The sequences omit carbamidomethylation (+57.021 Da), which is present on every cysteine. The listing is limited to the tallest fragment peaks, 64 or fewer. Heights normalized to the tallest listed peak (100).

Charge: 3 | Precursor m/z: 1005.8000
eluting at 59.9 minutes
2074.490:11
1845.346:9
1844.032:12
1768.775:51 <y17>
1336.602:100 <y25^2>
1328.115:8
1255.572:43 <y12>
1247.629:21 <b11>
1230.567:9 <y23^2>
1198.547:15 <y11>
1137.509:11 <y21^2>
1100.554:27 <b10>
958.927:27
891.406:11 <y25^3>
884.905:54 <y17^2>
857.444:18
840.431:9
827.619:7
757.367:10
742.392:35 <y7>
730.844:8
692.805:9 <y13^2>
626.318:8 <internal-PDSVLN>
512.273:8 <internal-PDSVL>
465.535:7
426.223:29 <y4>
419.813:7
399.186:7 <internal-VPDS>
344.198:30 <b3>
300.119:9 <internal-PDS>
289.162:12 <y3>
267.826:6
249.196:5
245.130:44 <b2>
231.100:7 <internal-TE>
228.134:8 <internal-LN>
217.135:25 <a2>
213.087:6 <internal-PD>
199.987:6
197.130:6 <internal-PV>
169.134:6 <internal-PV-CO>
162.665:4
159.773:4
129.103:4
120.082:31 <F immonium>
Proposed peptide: FPVPDSVLNMFPGTEEGPEDDSTKHGGR
Estimated confidence: probable
PTMs: none
Molecular formula: C130H195N35O46S
Error: +2.2 ppm
From protein: U6 snRNA phosphodiesterase 1 (USB1, Q9BQ65)
Species: Homo sapiens
Order not shown by the fragments: F1-P2, P4-D5, S6-V7, L8-M10, P12-E15, P18-D21, S22-K24, G26-R28

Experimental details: The analysed material came from Homo sapiens. Peptides were produced with trypsin as the protease. The data were collected using HCD fragmentation.